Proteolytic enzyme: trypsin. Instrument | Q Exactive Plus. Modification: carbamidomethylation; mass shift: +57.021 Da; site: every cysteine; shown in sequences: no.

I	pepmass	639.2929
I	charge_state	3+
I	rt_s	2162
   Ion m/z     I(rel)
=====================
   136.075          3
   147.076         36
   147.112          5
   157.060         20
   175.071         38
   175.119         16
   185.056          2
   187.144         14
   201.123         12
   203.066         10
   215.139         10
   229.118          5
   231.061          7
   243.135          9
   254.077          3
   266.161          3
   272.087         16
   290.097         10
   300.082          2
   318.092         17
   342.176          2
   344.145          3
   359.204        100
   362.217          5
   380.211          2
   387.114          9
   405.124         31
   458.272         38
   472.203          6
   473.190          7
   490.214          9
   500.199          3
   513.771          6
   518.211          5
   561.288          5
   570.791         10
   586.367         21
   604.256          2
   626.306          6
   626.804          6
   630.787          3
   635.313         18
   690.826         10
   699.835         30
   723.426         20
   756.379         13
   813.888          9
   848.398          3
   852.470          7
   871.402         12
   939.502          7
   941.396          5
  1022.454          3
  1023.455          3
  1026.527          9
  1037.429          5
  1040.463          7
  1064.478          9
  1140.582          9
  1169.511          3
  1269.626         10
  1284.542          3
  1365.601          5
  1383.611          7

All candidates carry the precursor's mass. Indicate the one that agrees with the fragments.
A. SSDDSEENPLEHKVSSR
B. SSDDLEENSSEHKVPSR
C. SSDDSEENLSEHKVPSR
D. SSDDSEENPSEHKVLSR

Option B. Counting the matched b and y ions gives 7 for A, 22 for B, 14 for C and 7 for D.

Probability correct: 0.99
Annotation: 175.119 y(1) | 359.204 y(3) | 458.272 y(4) | 586.367 y(5) | 723.426 y(6) | 362.217 y(6)²⁺ | 852.470 y(7) | 939.502 y(8) | 1026.527 y(9) | 513.771 y(9)²⁺ | 1140.582 y(10) | 570.791 y(10)²⁺ | 1269.626 y(11) | 635.313 y(11)²⁺ | 699.835 y(12)²⁺ | 756.379 y(13)²⁺ | 813.888 y(14)²⁺ | 871.402 y(15)²⁺ | 175.071 b(2) | 290.097 b(3) | 405.124 b(4) | 518.211 b(5) | 342.176 y(3)-NH3 | 626.306 y(11)-H2O²⁺ | 626.804 y(11)-NH3²⁺ | 690.826 y(12)-H2O²⁺ | 157.060 b(2)-H2O | 272.087 b(3)-H2O | 387.114 b(4)-H2O | 500.199 b(5)-H2O | 147.076 a(2) | 490.214 a(5) | 185.056 internal-SD-H2O | 201.123 internal-DL-CO | 203.066 internal-SD | 215.139 internal-LE-CO | 229.118 internal-DL | 231.061 internal-DD | 243.135 internal-LE | 266.161 internal-HK | 300.082 internal-SDD-H2O | 318.092 internal-SDD | 344.145 internal-DDL | 473.190 internal-DDLE